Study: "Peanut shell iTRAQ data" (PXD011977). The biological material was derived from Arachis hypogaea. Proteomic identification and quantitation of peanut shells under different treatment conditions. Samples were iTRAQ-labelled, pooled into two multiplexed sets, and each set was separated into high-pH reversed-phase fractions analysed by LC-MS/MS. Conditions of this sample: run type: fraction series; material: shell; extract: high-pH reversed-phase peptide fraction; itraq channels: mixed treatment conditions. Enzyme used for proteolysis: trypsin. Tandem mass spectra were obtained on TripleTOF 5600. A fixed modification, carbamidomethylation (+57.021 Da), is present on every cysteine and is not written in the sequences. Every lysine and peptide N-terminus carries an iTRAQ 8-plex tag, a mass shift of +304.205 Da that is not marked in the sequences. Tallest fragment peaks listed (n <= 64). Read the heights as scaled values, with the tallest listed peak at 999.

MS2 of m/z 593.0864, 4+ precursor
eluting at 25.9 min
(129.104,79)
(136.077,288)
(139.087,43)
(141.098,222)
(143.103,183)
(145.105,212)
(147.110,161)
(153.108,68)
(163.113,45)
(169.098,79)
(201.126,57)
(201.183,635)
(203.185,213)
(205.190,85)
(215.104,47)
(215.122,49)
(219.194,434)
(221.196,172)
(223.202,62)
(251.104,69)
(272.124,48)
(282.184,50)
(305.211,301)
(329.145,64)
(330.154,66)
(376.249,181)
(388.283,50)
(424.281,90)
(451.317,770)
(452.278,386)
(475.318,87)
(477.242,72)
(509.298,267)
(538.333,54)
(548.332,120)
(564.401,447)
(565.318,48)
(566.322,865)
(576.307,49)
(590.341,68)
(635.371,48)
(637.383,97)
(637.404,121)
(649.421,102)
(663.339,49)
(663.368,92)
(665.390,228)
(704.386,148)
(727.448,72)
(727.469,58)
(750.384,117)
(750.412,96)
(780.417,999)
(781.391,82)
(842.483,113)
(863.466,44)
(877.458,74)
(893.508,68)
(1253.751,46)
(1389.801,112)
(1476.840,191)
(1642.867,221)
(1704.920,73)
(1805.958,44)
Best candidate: FGGVDLSDKDYLK
Chance of being right: 99%
Mods: only the fixed ones
Elemental formula: C87[13C]21H173N24[15N]3O31
Precursor error: -10.2 ppm
Cleavages seen: 11 of 12
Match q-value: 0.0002
Organism: Arachis hypogaea
Neutral mass: 2368.316 Da
Order not fixed by the main ion series: D8-K9
Interpreted peaks: 451.317 y1; 564.401 y2; 727.469 y3; 842.483 y4; 1389.801 y6; 1476.840 y7; 452.278 b1; 509.298 b2; 566.322 b3; 665.390 b4; 780.417 b5; 893.508 b6; 1642.867 b10; 1805.958 b11; 424.281 a1; 538.333 a3; 215.104 internal-VD; 272.124 internal-GVD; 329.145 internal-GGVD; 548.332 internal-DK; 136.077 Y immonium; 305.211 tag ion